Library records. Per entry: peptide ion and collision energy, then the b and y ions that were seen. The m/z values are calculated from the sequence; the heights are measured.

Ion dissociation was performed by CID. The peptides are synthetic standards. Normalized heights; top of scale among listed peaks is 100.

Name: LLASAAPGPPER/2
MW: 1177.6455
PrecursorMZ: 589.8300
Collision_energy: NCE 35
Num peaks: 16
227.175 7 b2
298.213 4 b3
385.245 3 b4
456.282 12 b5
476.746 9 y10 2+
498.267 4 y4
527.319 42 b6
533.288 1 y11 2+
555.289 3 y5
624.372 1 b7
652.341 100 y6
681.393 3 b8
723.378 32 y7
794.416 9 y8
881.448 11 y9
952.485 21 y10

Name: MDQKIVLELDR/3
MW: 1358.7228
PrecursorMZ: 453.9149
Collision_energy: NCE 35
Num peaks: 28
175.119 8 y1
202.119 2 y3 2+
247.075 14 b2
266.640 2 y4 2+
290.146 10 y2
308.660 2 b5 2+
323.182 26 y5 2+
358.194 18 b6 2+
372.716 5 y6 2+
375.133 5 b3
403.230 46 y3
414.736 16 b7 2+
429.258 2 y7 2+
479.257 11 b8 2+
493.306 16 y8 2+
503.228 4 b4
532.273 68 y4
535.799 4 b9 2+
557.335 35 y9 2+
593.313 5 b10 2+
614.848 100 y10 2+
616.312 19 b5
645.357 49 y5
715.381 28 b6
744.425 6 y6
828.465 5 b7
857.509 3 y7
957.507 2 b8

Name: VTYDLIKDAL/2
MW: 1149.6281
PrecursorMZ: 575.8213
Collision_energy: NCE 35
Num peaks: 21
201.123 26 b2
203.139 4 y2
280.176 1 y5 2+
318.166 6 y3
364.187 2 b3
446.261 97 y4
474.755 42 b8 2+
475.763 36 y8 2+
479.214 17 b4
510.274 53 b9 2+
526.287 11 y9 2+
559.345 87 y5
592.298 25 b5
672.429 29 y6
705.382 57 b6
787.456 36 y7
833.477 10 b7
948.504 31 b8
950.519 97 y8
1019.541 100 b9
1051.567 9 y9

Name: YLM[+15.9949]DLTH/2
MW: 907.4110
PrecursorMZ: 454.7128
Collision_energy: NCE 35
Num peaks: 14
156.077 5 y1
243.121 1 y4 2+
257.124 4 y2
277.155 24 b2
316.639 4 y5 2+
370.208 5 y3
373.181 11 y6 2+
424.190 15 b3
485.235 21 y4
539.217 4 b4
632.271 100 y5
652.301 1 b5
745.355 8 y6
753.349 3 b6

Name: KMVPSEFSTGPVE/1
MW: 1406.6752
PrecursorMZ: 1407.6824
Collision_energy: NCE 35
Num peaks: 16
502.251 4 y5
543.296 2 b5
589.283 6 y6
672.339 13 b6
736.351 4 y7
819.407 31 b7
865.394 2 y8
906.439 22 b8
952.426 1 y9
1007.487 44 b9
1049.479 80 y10
1064.508 44 b10
1148.547 16 y11
1161.561 8 b11
1260.629 100 b12
1279.588 6 y12

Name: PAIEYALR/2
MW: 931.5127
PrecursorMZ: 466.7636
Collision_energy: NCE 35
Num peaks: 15
169.097 35 b2
175.119 6 y1
261.655 4 y4 2+
282.181 16 b3
288.203 5 y2
359.240 13 y3
382.719 2 y6 2+
411.224 19 b4
522.303 49 y4
574.287 4 b5
645.324 4 b6
651.346 74 y5
758.408 3 b7
764.430 100 y6
835.467 31 y7

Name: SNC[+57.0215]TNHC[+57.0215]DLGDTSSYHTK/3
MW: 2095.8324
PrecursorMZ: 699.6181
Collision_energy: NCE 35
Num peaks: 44
202.082 4 b2
248.160 8 y2
274.645 3 y4 2+
318.161 2 y5 2+
362.113 12 b3
385.219 14 y3
412.201 18 y7 2+
437.650 4 b7 2+
463.161 4 b4
469.714 12 y8 2+
495.164 18 b8 2+
498.225 22 y9 2+
548.283 22 y4
551.706 18 b9 2+
554.767 29 y10 2+
577.203 6 b5
580.216 10 b10 2+
612.281 5 y11 2+
635.315 53 y5
637.730 61 b11 2+
688.254 99 b12 2+
692.296 3 y12 2+
714.262 14 b6
722.347 86 y6
731.770 6 b13 2+
760.825 19 y13 2+
775.286 4 b14 2+
817.847 22 y14 2+
823.394 72 y7
856.817 4 b15 2+
868.371 60 y15 2+
874.293 4 b7
925.347 42 b16 2+
938.421 38 y8
948.386 100 y16 2+
975.871 21 b17 2+
989.320 45 b8
995.443 91 y9
1005.407 2 y17 2+
1102.404 19 b9
1108.527 9 y10
1159.426 9 b10
1223.554 2 y11
1274.453 16 b11

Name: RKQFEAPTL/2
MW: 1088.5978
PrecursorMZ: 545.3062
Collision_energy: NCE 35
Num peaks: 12
233.150 6 y2
285.203 1 b2
330.202 44 y3
380.709 2 b6 2+
401.239 11 y4
413.262 7 b3
429.235 23 b7 2+
479.759 54 b8 2+
560.330 5 b4
677.350 2 y6
689.373 26 b5
760.410 100 b6

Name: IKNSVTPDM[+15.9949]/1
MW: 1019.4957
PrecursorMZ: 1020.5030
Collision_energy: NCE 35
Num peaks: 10
378.133 17 y3
479.181 38 y4
542.330 15 b5
578.249 2 y5
643.377 100 b6
665.281 3 y6
740.430 2 b7
779.324 9 y7
855.457 80 b8
907.419 3 y8

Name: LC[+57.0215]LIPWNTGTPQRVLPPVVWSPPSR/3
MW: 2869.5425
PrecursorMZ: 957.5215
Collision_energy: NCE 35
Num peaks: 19
387.206 7 b3
500.290 4 b4
561.309 6 y10 2+
729.368 1 y6
818.935 6 b14 2+
828.436 2 y7
857.991 4 y15 2+
875.477 6 b15 2+
908.515 1 y16 2+
937.026 2 y17 2+
987.550 2 y18 2+
1024.557 1 y9
1044.571 1 y19 2+
1121.610 11 y10
1137.611 2 y20 2+
1186.137 100 y21 2+
1242.679 7 y22 2+
1299.221 8 y23 2+
1749.947 1 b15

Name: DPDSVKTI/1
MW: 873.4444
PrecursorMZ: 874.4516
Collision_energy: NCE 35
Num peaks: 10
328.114 1 b3
361.245 6 y3
415.146 3 b4
460.313 1 y4
514.214 11 b5
547.345 8 y5
642.309 9 b6
662.372 5 y6
743.357 19 b7
759.425 100 y7

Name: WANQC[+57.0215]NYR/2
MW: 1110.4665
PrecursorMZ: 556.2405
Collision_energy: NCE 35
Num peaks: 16
175.119 3 y1
258.124 24 b2
338.182 12 y2
370.661 1 y5 2+
372.167 11 b3
427.682 24 y6 2+
452.225 11 y3
463.201 2 y7 2+
500.225 11 b4
612.256 36 y4
660.256 2 b5
740.314 27 y5
774.299 2 b6
854.357 100 y6
925.394 20 y7
937.362 6 b7

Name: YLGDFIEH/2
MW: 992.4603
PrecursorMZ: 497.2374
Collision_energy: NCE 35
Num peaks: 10
277.155 28 b2
285.119 1 y2
334.176 2 b3
398.203 3 y3
415.706 1 y7 2+
449.203 4 b4
545.272 6 y4
660.299 3 y5
717.320 100 y6
830.404 4 y7